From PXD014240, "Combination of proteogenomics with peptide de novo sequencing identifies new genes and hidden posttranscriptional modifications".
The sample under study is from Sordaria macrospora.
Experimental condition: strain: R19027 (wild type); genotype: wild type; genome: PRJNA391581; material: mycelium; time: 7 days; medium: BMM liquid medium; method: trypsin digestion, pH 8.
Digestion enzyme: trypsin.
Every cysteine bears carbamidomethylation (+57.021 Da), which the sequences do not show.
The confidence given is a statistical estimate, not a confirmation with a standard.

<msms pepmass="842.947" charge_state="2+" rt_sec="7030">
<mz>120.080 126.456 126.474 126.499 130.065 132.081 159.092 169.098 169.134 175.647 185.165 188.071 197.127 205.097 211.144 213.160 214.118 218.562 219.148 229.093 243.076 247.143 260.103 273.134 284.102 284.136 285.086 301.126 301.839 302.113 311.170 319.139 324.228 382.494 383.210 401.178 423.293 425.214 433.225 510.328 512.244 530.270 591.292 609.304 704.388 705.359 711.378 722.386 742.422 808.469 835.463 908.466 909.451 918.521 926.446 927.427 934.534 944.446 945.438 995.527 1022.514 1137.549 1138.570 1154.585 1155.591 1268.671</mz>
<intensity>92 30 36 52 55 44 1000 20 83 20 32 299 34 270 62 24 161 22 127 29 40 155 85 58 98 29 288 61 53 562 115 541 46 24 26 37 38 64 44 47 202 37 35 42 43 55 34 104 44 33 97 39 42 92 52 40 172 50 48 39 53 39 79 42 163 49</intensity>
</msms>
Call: VFWPVNNSPLLVNW
Confidence: 99%
Modifications: none | Monoisotopic mass: 1683.8773 Da | Bonds covered: 7 of 13 | Species: Sordaria macrospora | Observed mass: 1683.879 Da | Specificity: one end was not made by the enzyme | Order taken from the database: V1-F2, V5-S8, P9-L10, L11-V12
Peaks accounted for:
159.092 → W immonium
302.113 → y2-17
319.139 → y2
205.097 → y1
512.244 → int. PVNNS
1155.591 → y10
214.118 → int. VN
247.143 → b2
219.148 → a2
311.170 → int. PVN
120.080 → F immonium
169.134 → int. PV-28
1138.570 → y10-17
425.214 → int. PVNN
211.144 → int. PL
301.126 → y2-18
926.446 → b8-18
944.446 → b8
324.228 → int. PLL
433.225 → b3
1154.585 → b10
927.427 → b8-17
1137.549 → b10-17
423.293 → int. PLLV
401.178 → y3-17
530.270 → b4
197.127 → int. PV
185.165 → int. LV-28
284.136 → int. WP
229.093 → int. NN
213.160 → int. LV